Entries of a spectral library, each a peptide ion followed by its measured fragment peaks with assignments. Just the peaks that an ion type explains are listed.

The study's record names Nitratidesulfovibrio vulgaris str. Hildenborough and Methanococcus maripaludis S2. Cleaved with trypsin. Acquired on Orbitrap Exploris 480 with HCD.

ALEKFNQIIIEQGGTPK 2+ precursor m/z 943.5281
129.1025 : 9221 = y1-H2O
157.1339 : 2870 = a2
185.1287 : 3627 = b2
240.1347 : 5682 = int. EK-H2O
244.1668 : 7940 = y2
258.1447 : 2292 = int. EK
314.1722 : 1893 = b3
442.2685 : 2556 = b4
459.2568 : 3566 = y5
571.3273 : 2390 = b5-H2O
587.3173 : 2945 = y6
589.3356 : 5208 = b5
703.3776 : 3037 = b6
716.3584 : 5817 = y7
786.9418 : 6886 = y14++
829.4418 : 8544 = y8
831.4382 : 3247 = b7
851.4638 : 3496 = y15++
926.5093 : 2019 = b8-H2O
927.4995 : 2669 = b8-NH3
935.0063 : 10000 = precursor-NH3++
1055.6091 : 6315 = y10
1170.6936 : 2000 = b10
1183.6702 : 3752 = y11
1297.7162 : 8636 = y12
1444.7834 : 8796 = y13
Confidence in the match: 0.99

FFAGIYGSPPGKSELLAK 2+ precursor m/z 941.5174
120.0812 : 2069 = imm(F)
129.1028 : 1326 = y1-H2O
130.0870 : 370 = y1-NH3
136.0762 : 746 = imm(Y)
147.1135 : 1048 = y1
218.1509 : 1408 = y2
242.1515 : 715 = int. AGI
267.1505 : 2408 = a2
276.1346 : 679 = int. FAG
295.1454 : 2106 = b2
331.2357 : 654 = y3
366.1826 : 1162 = b3
380.2314 : 831 = int. PPGK
389.2208 : 1466 = int. FAGI
395.2099 : 783 = a4
423.2046 : 3394 = b4
444.3199 : 503 = y4
508.2958 : 3489 = a5
520.3149 : 1150 = y10++
536.2895 : 1582 = b5
660.3964 : 715 = y6
671.3586 : 718 = a6
673.8719 : 1240 = y13++
699.3537 : 542 = b6
758.9244 : 877 = y15++
759.4295 : 987 = y15++ isotope
794.4461 : 1737 = y16++
815.4089 : 484 = a8
825.3984 : 616 = b8-H2O
843.4096 : 731 = b8
932.5044 : 820 = precursor-H2O++
933.0074 : 1272 = precursor-NH3++
1021.6077 : 491 = y10-H2O
1039.6196 : 10000 = y10
1126.6542 : 1779 = y11
1183.6733 : 4736 = y12
1346.7401 : 5652 = y13
1516.8477 : 562 = y15
Confidence in the match: 0.99

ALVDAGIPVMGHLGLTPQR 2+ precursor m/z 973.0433
110.0720 : 226 = imm(H)
157.1336 : 437 = a2
175.1196 : 351 = y1
185.1292 : 851 = b2
242.1513 : 228 = int. AGI
244.0953 : 264 = int. DAG
343.1619 : 238 = int. VDAG
357.1791 : 486 = int. DAGI
399.2266 : 572 = b4
400.2310 : 1041 = y3
452.2531 : 217 = b5-H2O
470.2629 : 358 = b5
499.2897 : 525 = a6
501.2822 : 511 = y4
509.2735 : 264 = b6-H2O
527.2849 : 2477 = b6
555.2986 : 204 = y10++
612.3749 : 565 = a7
635.3381 : 272 = int. PVMGHL
640.3723 : 738 = b7
653.3616 : 2929 = y12++
671.3886 : 842 = y6
709.9041 : 315 = y13++
738.4135 : 226 = y14++
773.9338 : 354 = y15++
774.4374 : 406 = y15++ isotope
784.4777 : 412 = y7
831.4490 : 246 = y16++
921.5299 : 329 = y8
978.5497 : 944 = y9
1109.5951 : 854 = y10
1288.6860 : 380 = y12-NH3
1305.7153 : 10000 = y12
1418.8099 : 232 = y13
1475.8129 : 622 = y14
1546.8585 : 278 = y15
1661.8918 : 220 = y16
Confidence in the match: 0.99